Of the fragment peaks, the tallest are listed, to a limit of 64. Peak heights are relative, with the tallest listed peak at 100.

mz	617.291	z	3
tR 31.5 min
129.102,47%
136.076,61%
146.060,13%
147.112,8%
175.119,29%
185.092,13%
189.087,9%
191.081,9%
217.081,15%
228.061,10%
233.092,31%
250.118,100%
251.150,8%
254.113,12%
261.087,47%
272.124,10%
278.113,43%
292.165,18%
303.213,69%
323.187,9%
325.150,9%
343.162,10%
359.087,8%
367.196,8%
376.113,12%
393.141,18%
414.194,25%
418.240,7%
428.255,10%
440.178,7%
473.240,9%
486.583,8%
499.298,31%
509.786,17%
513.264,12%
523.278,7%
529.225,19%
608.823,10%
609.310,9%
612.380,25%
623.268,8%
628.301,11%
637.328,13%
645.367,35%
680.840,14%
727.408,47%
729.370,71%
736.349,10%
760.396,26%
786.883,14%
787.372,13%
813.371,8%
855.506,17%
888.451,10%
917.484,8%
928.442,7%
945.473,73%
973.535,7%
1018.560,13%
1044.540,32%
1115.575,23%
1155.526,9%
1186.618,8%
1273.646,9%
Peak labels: 136.076 [imm(Y)], 175.119 [y1], 185.092 [int PS], 250.118 [a2], 254.113 [int PSS-H2O], 261.087 [b2-NH3], 272.124 [int PSS], 278.113 [b2], 303.213 [y2], 323.187 [y5 2+], 343.162 [int N(+0.98)NI], 376.113 [b3-NH3], 393.141 [b3], 414.194 [int PSSAA], 418.240 [y3], 473.240 [y8 2+], 486.583 [y14 3+], 513.264 [int PSSAAV], 637.328 [y12 2+], 645.367 [y5], 680.840 [y13 2+], 729.370 [y14 2+], 760.396 [y6], 786.883 [y15 2+], 888.451 [y7], 928.442 [y8-NH3], 945.473 [y8], 1044.540 [y9], 1115.575 [y10], 1186.618 [y11], 1273.646 [y12]
Leading candidate: NYDPSSAAVGQN(+0.98)NIDKR (confidence 98%)
Intensity explained: 63%
Observed mass: 1848.851 Da
Stretches of unproven order: N1-Y2, N13-I14

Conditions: Sample organism: Maribacter sp. MAR_2009_72. Sample conditions: strain: MAR_2009_72 (DSM 29384); material: cells; medium: HaHa_100V with 0.3 g/L casamino acids; treatment: galactose; dose: 2 g/L; time: harvest at OD600 0.25. Digestion: trypsin. Fragmentation: HCD; instrument: Q Exactive HF.